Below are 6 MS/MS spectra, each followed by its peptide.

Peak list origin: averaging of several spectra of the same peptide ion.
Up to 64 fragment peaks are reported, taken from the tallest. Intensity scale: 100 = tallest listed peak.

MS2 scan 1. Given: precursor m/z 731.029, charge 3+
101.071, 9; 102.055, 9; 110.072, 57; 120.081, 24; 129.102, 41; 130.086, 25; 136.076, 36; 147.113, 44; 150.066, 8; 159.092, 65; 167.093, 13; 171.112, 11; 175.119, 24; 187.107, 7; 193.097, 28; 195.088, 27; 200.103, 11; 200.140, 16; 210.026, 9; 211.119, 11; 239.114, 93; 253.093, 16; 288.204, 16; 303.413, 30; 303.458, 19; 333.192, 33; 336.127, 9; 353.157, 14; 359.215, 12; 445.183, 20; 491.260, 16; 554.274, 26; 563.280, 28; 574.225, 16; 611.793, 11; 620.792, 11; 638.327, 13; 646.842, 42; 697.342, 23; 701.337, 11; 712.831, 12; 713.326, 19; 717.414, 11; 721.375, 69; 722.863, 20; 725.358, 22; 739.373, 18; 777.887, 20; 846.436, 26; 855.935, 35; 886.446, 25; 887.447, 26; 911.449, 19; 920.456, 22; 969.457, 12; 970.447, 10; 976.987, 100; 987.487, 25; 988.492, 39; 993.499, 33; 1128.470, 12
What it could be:
1) THNQGVFDVYTPDILRC(cam)R | 90%
Theoretical neutral mass: 2190.0640 Da | Bonds covered: 8 of 17 | From protein: Formate acetyltransferase 1 (pflB, P09373)
Peak assignments: 101.071 -> imm. Q | 110.072 -> imm. H | 120.081 -> imm. F | 136.076 -> imm. Y | 175.119 -> y1+ | 211.119 -> a2+ | 239.114 -> b2+ | 336.127 -> b3-NH3+ | 353.157 -> b3+ | 359.215 -> y5++ | 638.327 -> y10-NH3++ | 646.842 -> y10++ | 697.342 -> y17+++ | 717.414 -> y5+ | 725.358 -> precursor-NH3+++ | 777.887 -> y12++ | 855.935 -> y14++ | 911.449 -> y15-NH3++ | 920.456 -> b16-NH3++ | 976.987 -> y16++

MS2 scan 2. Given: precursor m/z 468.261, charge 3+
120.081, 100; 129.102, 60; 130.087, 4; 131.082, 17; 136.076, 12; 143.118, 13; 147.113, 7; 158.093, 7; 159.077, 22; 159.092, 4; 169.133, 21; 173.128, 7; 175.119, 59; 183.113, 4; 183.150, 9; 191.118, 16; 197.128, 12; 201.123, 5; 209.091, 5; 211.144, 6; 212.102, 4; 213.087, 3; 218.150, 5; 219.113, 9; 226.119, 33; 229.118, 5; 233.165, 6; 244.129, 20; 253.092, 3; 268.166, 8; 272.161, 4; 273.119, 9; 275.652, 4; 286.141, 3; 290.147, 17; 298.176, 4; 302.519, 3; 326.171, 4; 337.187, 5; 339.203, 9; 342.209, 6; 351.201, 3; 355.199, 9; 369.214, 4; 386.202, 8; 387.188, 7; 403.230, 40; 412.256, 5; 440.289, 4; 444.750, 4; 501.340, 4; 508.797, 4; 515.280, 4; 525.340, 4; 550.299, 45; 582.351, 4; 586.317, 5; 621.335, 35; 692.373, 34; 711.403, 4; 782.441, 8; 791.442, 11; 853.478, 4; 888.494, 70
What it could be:
1) TGLDKPVAAFLDR | 99%
Theoretical neutral mass: 1401.7616 Da | Bonds covered: 11 of 12 | From protein: RNase adapter protein RapZ (rapZ, P0A894)
Peak assignments: 120.081 -> imm. F | 131.082 -> a2+ | 158.093 -> y1-NH3+ | 159.077 -> b2+ | 169.133 -> int. PV-CO | 175.119 -> y1+ | 191.118 -> int. AF-CO | 197.128 -> int. PV | 201.123 -> int. LD-CO | 219.113 -> int. AF | 229.118 -> int. LD | 244.129 -> int. DK | 268.166 -> int. PVA | 272.161 -> b3+ | 273.119 -> y2-NH3+ | 275.652 -> y4++ | 286.141 -> int. GLD | 290.147 -> y2+ | 339.203 -> int. PVAA | 386.202 -> y3-NH3+ | 387.188 -> b4+ | 403.230 -> y3+ | 444.750 -> y8++ | 508.797 -> y9++ | 515.280 -> b5+ | 550.299 -> y4+ | 621.335 -> y5+ | 692.373 -> y6+ | 711.403 -> b7+ | 782.441 -> b8+ | 791.442 -> y7+ | 853.478 -> b9+ | 888.494 -> y8+

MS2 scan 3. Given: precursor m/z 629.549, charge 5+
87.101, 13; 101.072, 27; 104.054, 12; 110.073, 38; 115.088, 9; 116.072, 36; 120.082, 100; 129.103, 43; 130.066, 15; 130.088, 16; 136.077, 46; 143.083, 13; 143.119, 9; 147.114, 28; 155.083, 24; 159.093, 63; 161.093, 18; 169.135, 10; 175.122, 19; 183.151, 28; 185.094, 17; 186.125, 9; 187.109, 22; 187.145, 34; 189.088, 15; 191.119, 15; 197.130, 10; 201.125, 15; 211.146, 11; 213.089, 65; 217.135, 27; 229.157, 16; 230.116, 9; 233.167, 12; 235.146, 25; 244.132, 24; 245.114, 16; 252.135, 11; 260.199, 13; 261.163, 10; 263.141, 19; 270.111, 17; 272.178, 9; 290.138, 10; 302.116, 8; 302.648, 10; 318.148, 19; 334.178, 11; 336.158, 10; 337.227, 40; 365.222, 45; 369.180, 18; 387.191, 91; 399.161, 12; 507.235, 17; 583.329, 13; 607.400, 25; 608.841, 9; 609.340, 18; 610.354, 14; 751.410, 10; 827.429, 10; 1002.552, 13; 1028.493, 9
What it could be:
1) STFLLDSLGKQILPDWLTIEEHPHLLK | 90%
Theoretical neutral mass: 3142.7067 Da | Bonds covered: 8 of 26 | From protein: Metalloprotease PmbA (pmbA, P0AFK0)
Peak assignments: 101.072 -> imm. Q | 110.073 -> imm. H | 120.082 -> imm. F | 129.103 -> y1-H2O+ | 130.088 -> y1-NH3+ | 147.114 -> y1+ | 159.093 -> imm. W | 161.093 -> a2+ | 187.145 -> y3++ | 189.088 -> b2+ | 260.199 -> y2+ | 318.148 -> b3-H2O+ | 336.158 -> b3+ | 607.400 -> y5+ | 608.841 -> y10++ | 1002.552 -> y8+

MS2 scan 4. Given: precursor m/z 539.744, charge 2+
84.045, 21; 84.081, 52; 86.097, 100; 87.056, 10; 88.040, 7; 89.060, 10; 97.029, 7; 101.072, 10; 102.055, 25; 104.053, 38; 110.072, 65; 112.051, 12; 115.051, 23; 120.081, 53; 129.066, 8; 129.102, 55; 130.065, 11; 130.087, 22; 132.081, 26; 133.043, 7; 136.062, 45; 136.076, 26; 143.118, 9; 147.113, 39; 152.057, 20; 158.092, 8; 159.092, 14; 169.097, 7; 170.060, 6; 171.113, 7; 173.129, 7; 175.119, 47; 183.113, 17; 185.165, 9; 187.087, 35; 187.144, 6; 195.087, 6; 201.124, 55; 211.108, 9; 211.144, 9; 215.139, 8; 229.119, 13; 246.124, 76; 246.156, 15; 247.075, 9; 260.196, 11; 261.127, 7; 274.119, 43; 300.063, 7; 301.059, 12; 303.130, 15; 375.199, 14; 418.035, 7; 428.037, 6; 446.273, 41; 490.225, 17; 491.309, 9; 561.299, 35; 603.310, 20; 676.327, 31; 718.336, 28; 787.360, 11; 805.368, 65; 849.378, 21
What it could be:
1) SWEDN(deam)GITR | 99%
Theoretical neutral mass: 1077.4727 Da | Bonds covered: 5 of 8 | From protein: Plasmid-derived single-stranded DNA-binding protein (ssbF, P18310)
Peak assignments: 84.045 -> imm. E-H2O | 86.097 -> imm. L/I | 88.040 -> imm. D | 102.055 -> imm. E | 158.092 -> y1-NH3+ | 159.092 -> imm. W | 175.119 -> y1+ | 246.124 -> a2+ | 274.119 -> b2+ | 446.273 -> y4+ | 561.299 -> y5+ | 676.327 -> y6+ | 787.360 -> y7-H2O+ | 805.368 -> y7+

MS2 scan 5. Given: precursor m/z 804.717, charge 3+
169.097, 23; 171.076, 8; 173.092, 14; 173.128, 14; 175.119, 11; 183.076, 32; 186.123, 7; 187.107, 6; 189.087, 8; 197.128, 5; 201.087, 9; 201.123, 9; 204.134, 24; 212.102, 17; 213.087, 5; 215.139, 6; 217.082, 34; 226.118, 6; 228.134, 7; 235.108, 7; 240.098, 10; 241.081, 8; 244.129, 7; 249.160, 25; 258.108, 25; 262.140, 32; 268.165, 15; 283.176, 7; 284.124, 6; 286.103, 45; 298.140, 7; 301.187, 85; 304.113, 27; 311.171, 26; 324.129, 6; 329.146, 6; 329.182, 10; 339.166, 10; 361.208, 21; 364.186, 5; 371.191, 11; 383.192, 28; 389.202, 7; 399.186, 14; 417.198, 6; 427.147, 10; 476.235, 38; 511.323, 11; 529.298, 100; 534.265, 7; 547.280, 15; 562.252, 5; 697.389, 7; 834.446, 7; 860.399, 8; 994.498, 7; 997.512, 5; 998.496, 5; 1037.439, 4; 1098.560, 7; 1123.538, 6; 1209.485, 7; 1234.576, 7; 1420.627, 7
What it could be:
1) TDSIYIGN(deam)SSFQTYHGEPLPGK | 99%
Theoretical neutral mass: 2411.1281 Da | Bonds covered: 11 of 21
Peak assignments: 186.123 -> y2-H2O+ | 187.107 -> y2-NH3+ | 189.087 -> a2+ | 204.134 -> y2+ | 217.082 -> b2+ | 268.165 -> int. LPG | 283.176 -> y3-H2O+ | 284.124 -> int. GEP | 286.103 -> b3-H2O+ | 301.187 -> y3+ | 304.113 -> b3+ | 324.129 -> int. HGE | 364.186 -> int. SIY | 389.202 -> a4+ | 399.186 -> b4-H2O+ | 417.198 -> b4+ | 511.323 -> y5+ | 562.252 -> b5-H2O+ | 697.389 -> y7+ | 834.446 -> y8+ | 860.399 -> y16++ | 997.512 -> y9+ | 1098.560 -> y10+

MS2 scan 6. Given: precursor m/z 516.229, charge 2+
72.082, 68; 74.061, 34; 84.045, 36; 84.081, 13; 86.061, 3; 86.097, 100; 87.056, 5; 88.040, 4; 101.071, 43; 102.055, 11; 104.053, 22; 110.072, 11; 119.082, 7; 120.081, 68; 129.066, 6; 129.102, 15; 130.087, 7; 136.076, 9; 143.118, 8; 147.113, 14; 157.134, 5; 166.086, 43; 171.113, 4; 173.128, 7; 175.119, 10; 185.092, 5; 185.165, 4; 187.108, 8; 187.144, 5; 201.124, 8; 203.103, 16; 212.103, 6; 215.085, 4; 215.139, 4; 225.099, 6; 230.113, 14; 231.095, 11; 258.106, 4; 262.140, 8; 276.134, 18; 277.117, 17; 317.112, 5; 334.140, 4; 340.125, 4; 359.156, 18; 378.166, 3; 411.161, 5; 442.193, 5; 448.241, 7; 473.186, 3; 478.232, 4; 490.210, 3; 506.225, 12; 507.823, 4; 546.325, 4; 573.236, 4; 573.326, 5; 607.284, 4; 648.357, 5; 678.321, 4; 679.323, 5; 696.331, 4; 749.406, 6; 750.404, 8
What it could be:
1) TEQFMTQF | 99%
Theoretical neutral mass: 1030.4430 Da | Bonds covered: 4 of 7 | From protein: Thiosulfate-binding protein (cysP, P16700)
Peak assignments: 74.061 -> a1+ | 84.045 -> imm. E-H2O | 101.071 -> imm. Q | 102.055 -> imm. E | 104.053 -> imm. M | 120.081 -> imm. F | 166.086 -> y1+ | 203.103 -> a2+ | 231.095 -> b2+ | 276.134 -> y2-H2O+ | 277.117 -> y2-NH3+ | 359.156 -> b3+ | 378.166 -> y3-NH3+ | 478.232 -> a4+ | 506.225 -> b4+

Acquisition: Taxon: Escherichia coli. Fragmentation was carried out by HCD.